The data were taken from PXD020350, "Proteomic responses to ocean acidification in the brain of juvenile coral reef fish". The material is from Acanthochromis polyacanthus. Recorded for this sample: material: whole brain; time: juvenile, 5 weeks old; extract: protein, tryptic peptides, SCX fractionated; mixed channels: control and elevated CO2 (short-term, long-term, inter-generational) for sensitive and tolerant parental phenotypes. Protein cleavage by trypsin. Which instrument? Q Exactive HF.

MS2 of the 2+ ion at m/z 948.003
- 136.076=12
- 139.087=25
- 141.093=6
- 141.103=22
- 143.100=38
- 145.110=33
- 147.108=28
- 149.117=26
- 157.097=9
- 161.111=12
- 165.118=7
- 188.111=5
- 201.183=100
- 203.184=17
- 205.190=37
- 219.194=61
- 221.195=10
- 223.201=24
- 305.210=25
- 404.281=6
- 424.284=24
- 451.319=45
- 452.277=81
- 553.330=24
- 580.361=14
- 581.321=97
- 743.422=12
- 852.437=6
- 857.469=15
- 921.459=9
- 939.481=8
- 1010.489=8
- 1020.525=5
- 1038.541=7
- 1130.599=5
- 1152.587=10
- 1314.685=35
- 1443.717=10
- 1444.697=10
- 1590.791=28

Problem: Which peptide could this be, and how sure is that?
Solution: [iTRAQ8plex]-FEPSSSVNYEK[iTRAQ8plex] (prob. 0.99)

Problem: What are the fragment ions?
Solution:
m/z 136.08: immonium Y
m/z 305.21: cleaved tag
m/z 424.28: a1
m/z 451.32: y1
m/z 452.28: b1
m/z 553.33: a2
m/z 580.36: y2
m/z 581.32: b2
m/z 743.42: y3
m/z 852.44: b5
m/z 857.47: y4
m/z 921.46: b6-18
m/z 939.48: b6
m/z 1020.53: b7-18
m/z 1038.54: b7
m/z 1130.60: y7
m/z 1152.59: b8
m/z 1314.69: y9
m/z 1443.72: y10
m/z 1444.70: b10

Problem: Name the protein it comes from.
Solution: Aconitate hydratase, mitochondrial (A0A3Q1EXI7), residues 37 to 47.

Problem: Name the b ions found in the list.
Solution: b1, b2, b5, b6, b7, b8 and b10.